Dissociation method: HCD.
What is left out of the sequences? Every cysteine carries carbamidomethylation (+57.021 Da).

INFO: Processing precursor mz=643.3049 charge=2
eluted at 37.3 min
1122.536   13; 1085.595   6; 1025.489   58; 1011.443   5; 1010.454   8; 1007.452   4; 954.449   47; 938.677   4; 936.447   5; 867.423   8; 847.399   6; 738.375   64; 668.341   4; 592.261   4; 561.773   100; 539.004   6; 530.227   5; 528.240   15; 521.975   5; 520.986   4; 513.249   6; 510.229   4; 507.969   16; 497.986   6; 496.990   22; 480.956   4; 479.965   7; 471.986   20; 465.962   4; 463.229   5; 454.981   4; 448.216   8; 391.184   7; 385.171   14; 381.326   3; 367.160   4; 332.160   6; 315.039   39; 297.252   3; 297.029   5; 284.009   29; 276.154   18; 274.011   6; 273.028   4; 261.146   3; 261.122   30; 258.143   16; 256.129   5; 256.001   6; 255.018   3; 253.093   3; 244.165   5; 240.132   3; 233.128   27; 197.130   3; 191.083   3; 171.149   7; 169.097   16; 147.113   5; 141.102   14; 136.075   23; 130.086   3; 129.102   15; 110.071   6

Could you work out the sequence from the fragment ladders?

The precursor, m/z 643.3049 with charge state 2+, has neutral mass 1284.595 Da.

y ladder from the C-terminus, baseline water + proton = 19.018:
y1 147.113: +128.095 = K
y2 276.154: +129.041 = E
y3 391.184: +115.030 = D
y4 528.240: +137.056 = H
y6 738.375: +210.135 = a mass that would fit L/I + P
y7 867.423: +129.048 = E
y8 954.449: +87.026 = S
y9 1025.489: +71.040 = A
y10 1122.536: +97.047 = P
Remainder from the last y ion to MH+: 163.07 = Y

b ions, from the N-terminus, starting at a proton (1.007):
b2 261.122: +260.115 = a mass that would fit L/I + M(+15.99), or P + Y
b3 332.160: +71.038 = A
b 1010.454: +678.294 = a stretch that the mass alone does not identify
Gap between the last b ion and the whole peptide (MH+, less water): 257.14 = a mass that would fit E + K, or R + T

Reading, N- to C-terminus: YPASE{210.135}HDEK (unresolved stretches are given as masses).

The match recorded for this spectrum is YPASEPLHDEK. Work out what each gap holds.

- PL: calculated 210.137, observed 210.135
Calculated mass 1284.599 Da; observed 1284.595 Da.

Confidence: high
Interpreted peaks: 561.773 is y10^2 | 738.375 is y6 | 1025.489 is y9 | 954.449 is y8 | 261.122 is b2 | 233.128 is a2 | 136.075 is imm. Y | 276.154 is y2 | 258.143 is y2-H2O | 169.097 is PA internal | 528.240 is y4 | 129.102 is y1-H2O | 385.171 is PASE internal | 141.102 is PA-CO internal | 1122.536 is y10 | 1010.454 is b9 | 867.423 is y7 | 448.216 is b8^2 | 391.184 is y3 | 332.160 is b3 | 110.071 is imm. H | 513.249 is y9^2 | 147.113 is y1 | 256.129 is PAS internal | 530.227 is b5-H2O | 463.229 is PLHD internal | 936.447 is y8-H2O | 510.229 is y4-H2O | 253.093 is HD internal | 130.086 is y1-NH3